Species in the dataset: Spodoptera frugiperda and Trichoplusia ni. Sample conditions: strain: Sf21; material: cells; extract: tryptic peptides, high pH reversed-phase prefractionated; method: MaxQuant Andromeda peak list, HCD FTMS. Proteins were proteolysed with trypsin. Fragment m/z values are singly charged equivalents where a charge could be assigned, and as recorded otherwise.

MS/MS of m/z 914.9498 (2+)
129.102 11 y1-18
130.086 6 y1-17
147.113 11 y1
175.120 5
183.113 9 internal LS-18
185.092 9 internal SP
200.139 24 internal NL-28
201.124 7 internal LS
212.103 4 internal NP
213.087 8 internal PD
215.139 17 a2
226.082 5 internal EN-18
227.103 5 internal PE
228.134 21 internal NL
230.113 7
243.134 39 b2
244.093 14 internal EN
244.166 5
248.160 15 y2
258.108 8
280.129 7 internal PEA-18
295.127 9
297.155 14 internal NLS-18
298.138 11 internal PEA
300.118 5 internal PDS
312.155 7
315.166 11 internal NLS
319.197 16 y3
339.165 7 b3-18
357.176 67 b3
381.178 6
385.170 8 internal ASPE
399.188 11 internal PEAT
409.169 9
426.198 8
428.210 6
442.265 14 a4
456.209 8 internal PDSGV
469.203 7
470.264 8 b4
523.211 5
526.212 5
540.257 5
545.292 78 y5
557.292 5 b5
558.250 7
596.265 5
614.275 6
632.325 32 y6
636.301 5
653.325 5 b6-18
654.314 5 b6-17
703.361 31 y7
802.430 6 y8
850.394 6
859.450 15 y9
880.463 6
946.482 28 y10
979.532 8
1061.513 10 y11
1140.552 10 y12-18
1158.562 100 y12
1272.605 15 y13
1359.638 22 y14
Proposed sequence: LENLSNPDSGVASPEATK
ID confidence: near certain
Other contenders: none
Modified residues: none
Chemical formula: C76H125N21O31
Mass error: +0.0 ppm
Intensity explained: 85%
Cleavages seen: 15 of 17
Specificity: one end was not made by the enzyme